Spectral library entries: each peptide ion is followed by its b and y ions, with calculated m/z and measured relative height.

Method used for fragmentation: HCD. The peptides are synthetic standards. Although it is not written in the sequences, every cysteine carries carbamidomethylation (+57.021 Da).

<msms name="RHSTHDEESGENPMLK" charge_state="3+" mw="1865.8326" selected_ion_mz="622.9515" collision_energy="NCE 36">
<mz>147.113 260.197 310.157 367.670 432.191 482.247 488.290 496.713 619.306 633.261 690.282 738.809 788.397 875.429 1004.472</mz>
<intensity>24 24 11 67 29 24 28 28 8 38 100 10 8 17 7</intensity>
<ann>"y1" "y2" "b5++" "b6++" "b7++" "b4" "y4" "b8++" "b5" "b11++" "b12++" "b13++" "y7" "y8" "y9"</ann>
</msms>

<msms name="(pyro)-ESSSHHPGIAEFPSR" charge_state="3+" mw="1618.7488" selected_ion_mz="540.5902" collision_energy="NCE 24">
<mz>175.119 180.106 199.071 253.640 262.151 324.130 353.680 359.204 401.167 410.222 457.709 487.259 493.228 506.272 510.194 555.788 557.749 624.318 631.283 635.315 647.253 667.834 706.352 711.350 723.326 801.327 819.436 876.457 914.411 973.510 985.449 1114.491 1261.560</mz>
<intensity>5 6 1 7 1 2 5 44 42 2 54 100 49 46 9 7 55 6 21 44 62 3 58 1 2 10 12 6 8 4 3 5 1</intensity>
<ann>"y1" "y3++" "b2" "y4++" "y2" "b6++" "y6++" "y3" "b8++" "y7++" "b9++" "y9++" "b10++" "y4" "b5" "y10++" "b11++" "y11++" "b12++" "y5" "b6" "y12++" "y6" "y13++" "b14++" "b8" "y7" "y8" "b9" "y9" "b10" "b11" "b12"</ann>
</msms>

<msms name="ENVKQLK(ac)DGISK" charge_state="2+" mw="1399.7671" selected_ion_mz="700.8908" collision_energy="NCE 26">
<mz>147.113 234.145 244.093 343.161 347.229 404.250 465.766 471.256 519.277 527.780 529.814 579.348 584.322 599.315 627.838 636.370 689.383 712.399 802.467 882.504 930.525 997.531 1054.553 1058.620 1157.689 1167.637 1254.669</mz>
<intensity>23 95 63 38 7 89 1 7 39 10 53 55 4 20 8 43 58 20 62 15 100 48 13 64 14 31 14</intensity>
<ann>"y1" "y2" "b2" "b3" "y3" "y4" "y8++" "b4" "y5" "b9++" "y9++" "y10++" "b10++" "b5" "b11++" "y11++" "y6" "b6" "y7" "b7" "y8" "b8" "b9" "y9" "y10" "b10" "b11"</ann>
</msms>